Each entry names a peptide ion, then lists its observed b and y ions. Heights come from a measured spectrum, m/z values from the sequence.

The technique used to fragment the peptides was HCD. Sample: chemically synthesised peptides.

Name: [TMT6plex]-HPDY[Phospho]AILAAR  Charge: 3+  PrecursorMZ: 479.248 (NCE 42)
1. (175.1190 530) [y1+]
2. (184.1182 60) [b1++]
3. (246.1561 120) [y2+]
4. (290.1581 880) [b3++]
5. (317.1932 320) [y3+]
6. (367.2291 1000) [b1+]
7. (411.6729 570) [b4++]
8. (430.2773 620) [y4+]
9. (447.1914 110) [b5++]
10. (543.3613 210) [y5+]
11. (579.3088 290) [b3+]
12. (614.3984 150) [y6+]
13. (822.3385 80) [b4+]
14. (857.4281 80) [y7+]
15. (893.3756 80) [b5+]
16. (972.4550 90) [y8+]
17. (1069.5078 20) [y9+]

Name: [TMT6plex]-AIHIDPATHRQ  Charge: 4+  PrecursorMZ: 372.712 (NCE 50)
1. (220.6219 60) [y3++]
2. (276.1788 110) [b3++]
3. (301.2073 1000) [b1+]
4. (303.1775 150) [y2+]
5. (390.2343 60) [b5++]
6. (414.2914 710) [b2+]
7. (440.2365 130) [y3+]
8. (541.2841 80) [y4+]
9. (551.3503 190) [b3+]
10. (594.3176 30) [y10++]
11. (612.3212 60) [y5+]
12. (709.3740 20) [y6+]

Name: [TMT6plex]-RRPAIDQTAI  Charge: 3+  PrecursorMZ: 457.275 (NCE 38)
1. (132.1019 240) [y1+]
2. (203.1390 70) [y2+]
3. (271.6898 10) [b2++]
4. (355.7348 20) [b4++]
5. (412.2768 40) [b5++]
6. (469.7903 1000) [b6++]
7. (533.8196 360) [b7++]
8. (542.3724 20) [b2+]
9. (584.3434 200) [b8++]
10. (619.8620 60) [b9++]

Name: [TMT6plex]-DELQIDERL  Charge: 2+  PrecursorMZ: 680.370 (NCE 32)
1. (288.2030 120) [y2+]
2. (345.1971 110) [b1+]
3. (417.2456 1000) [y3+]
4. (474.2397 130) [b2+]
5. (532.2725 30) [y4+]
6. (587.3238 100) [b3+]
7. (614.8222 160) [b8++]
8. (645.3566 20) [y5+]
9. (715.3824 200) [b4+]
10. (773.4152 30) [y6+]
11. (828.4664 90) [b5+]
12. (886.4993 50) [y7+]
13. (943.4934 770) [b6+]
14. (1015.5419 60) [y8+]
15. (1072.5360 60) [b7+]

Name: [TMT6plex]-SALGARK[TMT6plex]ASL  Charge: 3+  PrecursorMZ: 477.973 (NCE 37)
1. (132.1019 170) [y1+]
2. (219.1339 300) [y2+]
3. (290.1711 20) [y3+]
4. (317.2022 240) [b1+]
5. (388.2393 770) [b2+]
6. (393.2452 250) [b6++]
7. (402.2687 30) [y5++]
8. (437.7872 50) [y6++]
9. (466.2979 190) [y7++]
10. (501.3234 570) [b3+]
11. (522.8400 110) [y8++]
12. (558.3448 1000) [b4+]
13. (629.3820 740) [b5+]
14. (647.4290 270) [y4+]
15. (785.4831 90) [b6+]
16. (931.5886 30) [y7+]

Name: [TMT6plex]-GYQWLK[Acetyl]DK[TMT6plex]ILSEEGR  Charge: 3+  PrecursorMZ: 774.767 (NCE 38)
1. (175.1190 340) [y1+]
2. (232.1404 1000) [y2+]
3. (287.1917 220) [b1+]
4. (361.1830 430) [y3+]
5. (450.2550 290) [b2+]
6. (490.2256 70) [y4+]
7. (577.2576 240) [y5+]
8. (578.3136 490) [b3+]
9. (580.8455 990) [y8++]
10. (638.3589 90) [y9++]
11. (690.3417 200) [y6+]
12. (723.4117 140) [y10++]
13. (760.4373 360) [b8++]
14. (764.3929 320) [b4+]
15. (779.9537 110) [y11++]
16. (816.9793 210) [b9++]
17. (872.9934 100) [y12++]
18. (873.5214 280) [b10++]
19. (877.4769 190) [b5+]
20. (917.0374 60) [b11++]
21. (937.0227 40) [y13++]
22. (981.5587 80) [b12++]
23. (1018.5543 40) [y14++]
24. (1046.0800 90) [b13++]
25. (1047.5825 300) [b6+]
26. (1074.5907 170) [b14++]
27. (1160.6836 50) [y8+]
28. (1162.6094 270) [b7+]
29. (1275.7106 50) [y9+]
30. (1445.8162 40) [y10+]

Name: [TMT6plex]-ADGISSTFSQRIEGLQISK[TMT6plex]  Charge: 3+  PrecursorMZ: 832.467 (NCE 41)
1. (301.2073 340) [b1+]
2. (376.2757 520) [y1+]
3. (416.2343 1000) [b2+]
4. (463.3078 590) [y2+]
5. (473.2557 450) [b3+]
6. (576.3918 320) [y3+]
7. (586.3398 320) [b4+]
8. (636.8955 50) [y9++]
9. (673.3718 200) [b5+]
10. (690.3595 100) [b11++]
11. (704.4504 180) [y4+]
12. (744.4408 40) [y11++]
13. (760.4039 140) [b6+]
14. (811.4228 110) [b13++]
15. (817.5345 50) [y5+]
16. (839.9335 60) [b14++]
17. (861.4515 190) [b7+]
18. (874.5559 210) [y6+]
19. (896.4756 50) [b15++]
20. (955.5309 70) [y15++]
21. (960.5048 120) [b16++]
22. (1003.5985 160) [y7+]
23. (1008.5200 100) [b8+]
24. (1012.0729 30) [y16++]
25. (1040.5836 140) [y17++]
26. (1060.5629 30) [b18++]
27. (1095.5520 60) [b9+]
28. (1098.0970 40) [y18++]
29. (1116.6826 70) [y8+]

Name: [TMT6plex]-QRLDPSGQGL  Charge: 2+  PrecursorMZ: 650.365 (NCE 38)
1. (132.1019 139) [y1+]
2. (189.1234 167) [y2+]
3. (317.1819 28) [y3+]
4. (358.2288 83) [b1+]
5. (420.2505 56) [b5++]
6. (463.7665 83) [b6++]
7. (492.2772 167) [b7++]
8. (514.3299 83) [b2+]
9. (556.3065 389) [b8++]
10. (558.2882 527) [y6+]
11. (584.8173 250) [b9++]
12. (627.4139 28) [b3+]
13. (742.4409 1000) [b4+]
14. (926.5257 28) [b6+]
15. (983.5472 83) [b7+]
16. (1111.6057 56) [b8+]

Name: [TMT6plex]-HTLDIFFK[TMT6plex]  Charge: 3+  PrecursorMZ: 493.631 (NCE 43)
1. (184.1182 80) [b1++]
2. (234.6420 150) [b2++]
3. (262.1757 10) [y2++]
4. (291.1841 30) [b3++]
5. (348.6975 620) [b4++]
6. (367.2291 550) [b1+]
7. (376.2757 830) [y1+]
8. (468.2768 390) [b2+]
9. (523.3442 900) [y2+]
10. (581.3608 100) [b3+]
11. (670.4125 270) [y3+]
12. (696.3878 1000) [b4+]
13. (783.4966 20) [y4+]
14. (809.4719 40) [b5+]
15. (898.5236 20) [y5+]

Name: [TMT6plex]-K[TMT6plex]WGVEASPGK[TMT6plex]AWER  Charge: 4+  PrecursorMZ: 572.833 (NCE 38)
1. (175.1190 1000) [y1+]
2. (294.2177 330) [b1++]
3. (304.1616 50) [y2+]
4. (358.2082 10) [y7+++]
5. (387.2574 150) [b2++]
6. (415.7681 370) [b3++]
7. (465.3023 250) [b4++]
8. (488.2823 30) [y6++]
9. (490.2408 40) [y3+]
10. (529.8236 600) [b5++]
11. (536.8087 280) [y7++]
12. (561.2780 70) [y4+]
13. (565.3422 460) [b6++]
14. (576.6852 280) [b10+++]
15. (580.3247 120) [y8++]
16. (587.4281 70) [b1+]
17. (600.3643 430) [b11+++]
18. (608.8582 380) [b7++]
19. (615.8433 290) [y9++]
20. (657.3845 20) [b8++]
21. (662.3907 150) [b12+++]
22. (680.3646 180) [y10++]
23. (685.8953 20) [b9++]
24. (705.4049 380) [b13+++]
25. (729.8987 60) [y11++]
26. (758.4095 150) [y12++]
27. (830.5289 20) [b3+]
28. (851.4492 160) [y13++]
29. (975.5573 20) [y6+]
30. (1058.6399 20) [b5+]
31. (1072.6101 70) [y7+]
32. (1129.6770 30) [b6+]
33. (1159.6421 30) [y8+]
34. (1230.6792 30) [y9+]
35. (1359.7218 40) [y10+]